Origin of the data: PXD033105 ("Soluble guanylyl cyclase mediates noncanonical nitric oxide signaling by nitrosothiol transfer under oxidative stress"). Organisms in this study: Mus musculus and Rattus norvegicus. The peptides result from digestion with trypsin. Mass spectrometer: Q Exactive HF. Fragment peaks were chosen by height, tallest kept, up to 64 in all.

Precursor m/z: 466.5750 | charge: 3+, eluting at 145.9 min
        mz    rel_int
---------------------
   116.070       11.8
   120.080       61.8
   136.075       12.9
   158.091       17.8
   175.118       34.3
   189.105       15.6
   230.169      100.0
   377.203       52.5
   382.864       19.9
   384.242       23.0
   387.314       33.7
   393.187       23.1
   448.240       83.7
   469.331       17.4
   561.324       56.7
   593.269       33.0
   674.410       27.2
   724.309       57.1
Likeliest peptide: [+229.1629]-M[+15.9949]ALLMAEMSR
Probability correct: 99%
Modifications: a TMT 6/10/11-plex tag on the N-terminus and oxidation on M1
Mass error: -3.4 ppm
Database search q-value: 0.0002
Order not fixed by the main ion series: A6-E7, M8-S9
Fragment assignments: y1-NH3 (158.091); y1 (175.118); whole tag (230.169); b1 (377.203); b2-CH4SO (384.242); y3 (393.187); b2 (448.240); b3 (561.324); y5 (593.269); b4 (674.410); y6 (724.309)